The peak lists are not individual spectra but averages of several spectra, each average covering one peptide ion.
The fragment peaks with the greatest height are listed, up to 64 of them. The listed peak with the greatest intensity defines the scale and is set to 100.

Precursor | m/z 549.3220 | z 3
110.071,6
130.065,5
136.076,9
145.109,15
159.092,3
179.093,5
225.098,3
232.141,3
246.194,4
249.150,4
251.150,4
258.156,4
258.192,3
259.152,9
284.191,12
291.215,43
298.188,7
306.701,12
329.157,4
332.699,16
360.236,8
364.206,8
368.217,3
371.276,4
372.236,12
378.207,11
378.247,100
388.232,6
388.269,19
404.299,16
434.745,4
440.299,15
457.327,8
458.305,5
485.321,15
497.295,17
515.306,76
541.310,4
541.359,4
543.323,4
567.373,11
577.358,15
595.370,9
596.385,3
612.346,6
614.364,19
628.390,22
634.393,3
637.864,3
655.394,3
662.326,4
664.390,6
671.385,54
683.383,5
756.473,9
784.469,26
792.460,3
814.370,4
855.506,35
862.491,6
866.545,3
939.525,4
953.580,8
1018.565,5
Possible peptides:
1) (itraq4)-NLLEGLAYIHSK(itraq4) (99%)
Modifications: an iTRAQ 4-plex tag on the N-terminus and an iTRAQ 4-plex tag on K12; Monoisotopic mass: 1644.9443 Da
Identified fragments: 110.07 Imm-H | 136.08 Imm-Y | 145.11 tag ion | 225.10 HS internal | 249.15 y3-H2O++ | 251.15 IH internal | 258.16 y3++ | 259.15 b1 | 291.22 y1 | 360.24 y2-H2O | 372.24 b2 | 378.25 y2 | 457.33 a3 | 485.32 b3 | 497.30 y3-H2O | 515.31 y3 | 543.32 precursor-H2O+++ | 614.36 b4 | 628.39 y4 | 637.86 y10++ | 671.39 b5 | 756.47 a6 | 784.47 b6 | 855.51 b7 | 862.49 y6 | 1018.57 b8

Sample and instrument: The sample was taken from Plasmodium falciparum. Peptides were fragmented with HCD.